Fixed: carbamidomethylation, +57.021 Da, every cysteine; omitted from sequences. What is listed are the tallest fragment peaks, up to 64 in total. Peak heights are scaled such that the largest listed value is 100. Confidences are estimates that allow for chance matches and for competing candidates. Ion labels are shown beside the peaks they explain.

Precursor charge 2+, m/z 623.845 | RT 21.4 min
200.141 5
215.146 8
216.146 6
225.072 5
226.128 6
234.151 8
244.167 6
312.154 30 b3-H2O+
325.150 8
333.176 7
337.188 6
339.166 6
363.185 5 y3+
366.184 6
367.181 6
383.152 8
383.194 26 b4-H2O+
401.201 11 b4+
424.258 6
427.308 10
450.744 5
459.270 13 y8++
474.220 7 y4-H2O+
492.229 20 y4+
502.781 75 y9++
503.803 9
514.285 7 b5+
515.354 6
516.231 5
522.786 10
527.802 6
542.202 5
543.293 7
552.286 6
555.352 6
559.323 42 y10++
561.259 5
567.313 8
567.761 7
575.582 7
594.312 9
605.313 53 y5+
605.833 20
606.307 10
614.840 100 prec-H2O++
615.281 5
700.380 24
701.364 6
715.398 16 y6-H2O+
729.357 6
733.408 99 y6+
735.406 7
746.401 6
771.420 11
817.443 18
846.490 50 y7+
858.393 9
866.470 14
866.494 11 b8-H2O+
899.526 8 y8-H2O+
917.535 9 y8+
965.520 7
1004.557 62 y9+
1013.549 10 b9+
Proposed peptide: ELSAIKLEESK
Probability: 99%
Mods: none; Elemental formula: C54H95N13O20; Intensity explained: 65%; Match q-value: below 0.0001; Observed mass: 1245.675 Da; Order taken from the database: S10-K11

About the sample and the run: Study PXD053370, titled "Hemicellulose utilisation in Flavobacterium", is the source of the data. Sampled organism(s): Flavobacterium sp. F52. The sample: strain: DSM2064 (UW101); material: whole cells; medium: minimal A medium with xyloglucan. Digestion protease: trypsin. Which instrument? Orbitrap Fusion.